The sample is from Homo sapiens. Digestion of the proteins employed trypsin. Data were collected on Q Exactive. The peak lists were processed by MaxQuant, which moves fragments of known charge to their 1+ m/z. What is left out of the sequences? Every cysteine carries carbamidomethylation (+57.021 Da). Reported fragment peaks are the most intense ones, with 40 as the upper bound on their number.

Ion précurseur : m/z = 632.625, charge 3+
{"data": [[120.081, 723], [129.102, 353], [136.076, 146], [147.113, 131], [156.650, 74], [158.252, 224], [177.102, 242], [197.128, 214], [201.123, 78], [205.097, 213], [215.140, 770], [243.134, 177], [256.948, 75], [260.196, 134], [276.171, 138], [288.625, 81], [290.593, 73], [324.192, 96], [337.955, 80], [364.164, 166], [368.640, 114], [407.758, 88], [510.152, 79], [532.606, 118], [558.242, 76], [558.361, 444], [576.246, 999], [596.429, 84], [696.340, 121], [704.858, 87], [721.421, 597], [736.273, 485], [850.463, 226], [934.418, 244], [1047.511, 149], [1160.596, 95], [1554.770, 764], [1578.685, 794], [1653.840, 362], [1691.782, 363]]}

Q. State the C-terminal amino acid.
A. Lysine [K].

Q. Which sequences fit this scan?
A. GFLTERDDILCPDCGK [99%]

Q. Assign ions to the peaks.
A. {"120.08": "imm(F)", "129.10": "y1-H2O", "147.11": "y1", "177.10": "a2", "197.13": "internal LT-H2O", "205.10": "b2", "215.14": "internal LT", "288.63": "y5++", "364.16": "y3", "368.64": "y6++", "558.24": "y5-H2O", "576.25": "y5", "736.27": "y6", "934.42": "b8", "1047.51": "b9", "1160.60": "b10", "1578.69": "y13", "1691.78": "y14"}

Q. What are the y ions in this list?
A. y1, y3, y5, y6, y13 and y14.

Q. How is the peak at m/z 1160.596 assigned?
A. The annotation at m/z 1160.596 is b10, which stands for the first 10 residues (GFLTERDDIL), charge 1+.